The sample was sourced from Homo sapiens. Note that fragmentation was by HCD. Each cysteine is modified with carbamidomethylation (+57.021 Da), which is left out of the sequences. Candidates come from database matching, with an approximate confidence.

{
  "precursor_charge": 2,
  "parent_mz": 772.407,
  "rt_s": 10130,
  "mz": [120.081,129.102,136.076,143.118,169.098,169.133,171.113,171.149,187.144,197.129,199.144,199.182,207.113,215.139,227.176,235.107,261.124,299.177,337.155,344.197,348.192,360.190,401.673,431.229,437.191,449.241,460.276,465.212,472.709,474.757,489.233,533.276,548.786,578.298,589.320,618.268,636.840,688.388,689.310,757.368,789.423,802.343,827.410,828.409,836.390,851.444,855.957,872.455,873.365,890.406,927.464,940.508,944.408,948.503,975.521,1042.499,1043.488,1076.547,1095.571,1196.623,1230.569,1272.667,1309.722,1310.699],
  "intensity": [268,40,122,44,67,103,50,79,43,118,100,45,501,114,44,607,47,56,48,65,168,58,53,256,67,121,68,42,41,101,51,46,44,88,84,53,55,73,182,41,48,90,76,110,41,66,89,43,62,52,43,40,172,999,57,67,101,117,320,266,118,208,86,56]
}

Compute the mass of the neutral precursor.
Neutral mass: 1542.799 Da; formula: (m/z − 1.00728) × 2.

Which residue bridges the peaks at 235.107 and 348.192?
Observed difference: 113.085. Matching residue: leucine or isoleucine (L/I). Residue mass: 113.084.

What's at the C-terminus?
That is lysine (K).

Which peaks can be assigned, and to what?
120.081 immonium F | 129.102 y1-H2O | 136.076 immonium Y | 187.144 internal LT-CO | 197.129 internal LT-H2O | 207.113 a2 | 215.139 internal LT | 235.107 b2 | 261.124 internal PY | 348.192 b3 | 360.190 internal PYV | 431.229 b4-H2O | 449.241 b4 | 460.276 y4 | 474.757 y8 2+ | 489.233 internal PYVE | 578.298 b5-H2O | 589.320 y5 | 688.388 y6 | 689.310 internal PYVEEA | 851.444 y7 | 948.503 y8 | 1095.571 y9 | 1196.623 y10

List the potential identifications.
1. SFLTFPYVEEAIK [firm, 99%]

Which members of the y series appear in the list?
y4, y5, y6, y7, y8, y9 and y10.